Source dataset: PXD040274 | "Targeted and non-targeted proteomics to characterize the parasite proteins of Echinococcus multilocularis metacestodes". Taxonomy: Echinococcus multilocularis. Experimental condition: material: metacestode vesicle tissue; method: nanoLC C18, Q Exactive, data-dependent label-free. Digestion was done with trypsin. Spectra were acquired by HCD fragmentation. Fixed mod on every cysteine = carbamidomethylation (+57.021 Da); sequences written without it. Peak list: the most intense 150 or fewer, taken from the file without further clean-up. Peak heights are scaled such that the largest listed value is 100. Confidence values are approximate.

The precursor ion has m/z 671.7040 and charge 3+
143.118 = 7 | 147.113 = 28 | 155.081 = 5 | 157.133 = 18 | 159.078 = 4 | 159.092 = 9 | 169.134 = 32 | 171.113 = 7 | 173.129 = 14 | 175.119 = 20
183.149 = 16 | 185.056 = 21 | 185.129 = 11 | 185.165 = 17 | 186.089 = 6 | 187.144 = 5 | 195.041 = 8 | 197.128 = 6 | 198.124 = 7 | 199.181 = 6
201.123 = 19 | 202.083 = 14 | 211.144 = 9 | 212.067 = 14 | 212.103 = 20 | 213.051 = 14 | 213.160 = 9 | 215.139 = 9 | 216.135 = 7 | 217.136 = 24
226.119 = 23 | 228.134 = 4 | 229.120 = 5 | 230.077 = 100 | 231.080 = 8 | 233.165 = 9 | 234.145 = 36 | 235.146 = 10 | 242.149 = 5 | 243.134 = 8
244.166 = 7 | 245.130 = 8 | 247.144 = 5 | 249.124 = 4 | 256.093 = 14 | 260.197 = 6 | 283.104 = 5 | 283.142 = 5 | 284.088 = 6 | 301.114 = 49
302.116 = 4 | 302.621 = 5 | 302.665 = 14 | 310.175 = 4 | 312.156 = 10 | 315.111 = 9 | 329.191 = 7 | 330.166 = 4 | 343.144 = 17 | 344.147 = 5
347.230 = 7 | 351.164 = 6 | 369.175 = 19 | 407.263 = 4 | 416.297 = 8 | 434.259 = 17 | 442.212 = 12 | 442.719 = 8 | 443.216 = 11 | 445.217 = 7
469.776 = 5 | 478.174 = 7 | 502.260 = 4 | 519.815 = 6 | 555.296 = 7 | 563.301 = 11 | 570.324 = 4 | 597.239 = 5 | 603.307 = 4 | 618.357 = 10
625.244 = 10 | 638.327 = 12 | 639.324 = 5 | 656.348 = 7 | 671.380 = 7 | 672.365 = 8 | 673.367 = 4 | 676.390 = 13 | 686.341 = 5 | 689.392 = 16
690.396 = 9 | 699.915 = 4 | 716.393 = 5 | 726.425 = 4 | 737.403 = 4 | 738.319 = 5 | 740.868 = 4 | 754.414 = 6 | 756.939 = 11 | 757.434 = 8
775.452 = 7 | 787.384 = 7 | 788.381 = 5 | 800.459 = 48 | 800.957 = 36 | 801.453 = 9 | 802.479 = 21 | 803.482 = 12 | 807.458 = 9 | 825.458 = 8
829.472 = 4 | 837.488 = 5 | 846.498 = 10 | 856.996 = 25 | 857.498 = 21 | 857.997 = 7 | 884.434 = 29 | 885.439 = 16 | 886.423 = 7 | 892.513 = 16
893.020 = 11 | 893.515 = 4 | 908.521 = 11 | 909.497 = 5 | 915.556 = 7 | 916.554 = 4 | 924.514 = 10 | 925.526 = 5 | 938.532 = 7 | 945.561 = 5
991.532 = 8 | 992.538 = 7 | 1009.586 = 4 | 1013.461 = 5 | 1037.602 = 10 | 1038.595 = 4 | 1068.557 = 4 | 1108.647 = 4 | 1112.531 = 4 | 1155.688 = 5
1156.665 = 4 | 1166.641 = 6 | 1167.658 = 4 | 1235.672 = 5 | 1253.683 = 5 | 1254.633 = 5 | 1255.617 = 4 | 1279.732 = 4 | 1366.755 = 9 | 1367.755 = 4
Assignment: DNALSNSRPIVAVLESISK
Estimated confidence: almost certain, 99%
Theoretical neutral mass: 2012.0902 Da
Backbone bonds with an ion: 15 of 18
Taxon: Echinococcus multilocularis
Measured neutral mass: 2012.090 Da
Order taken from the database: D1-N2, S7-R8, P9-I10
Peak annotations:
mz,ion
147.113,y1
202.083,a2
212.067,b2-H2O
213.051,b2-NH3
216.135,y2-H2O
230.077,b2
231.080,b2 iso1
234.145,y2
235.146,y2 iso1
283.104,b3-H2O
284.088,b3-NH3
301.114,b3
302.116,b3 iso1
312.156,int. LES-H2O
330.166,int. LES
347.230,y3
434.259,y4
445.217,int. SNSR
563.301,y5
676.390,y6
699.915,y13(2+)
756.939,y14(2+)
757.434,y14(2+) iso1
775.452,y7
800.459,y15(2+)
800.957,y15(2+) iso1
801.453,y15(2+) iso2
829.472,y8-NH3
846.498,y8
856.996,y16(2+)
857.498,y16(2+) iso1
857.997,y16(2+) iso2
892.513,y17(2+)
893.020,y17(2+) iso1
893.515,y17(2+) iso2
945.561,y9
1068.557,b10
1155.688,y11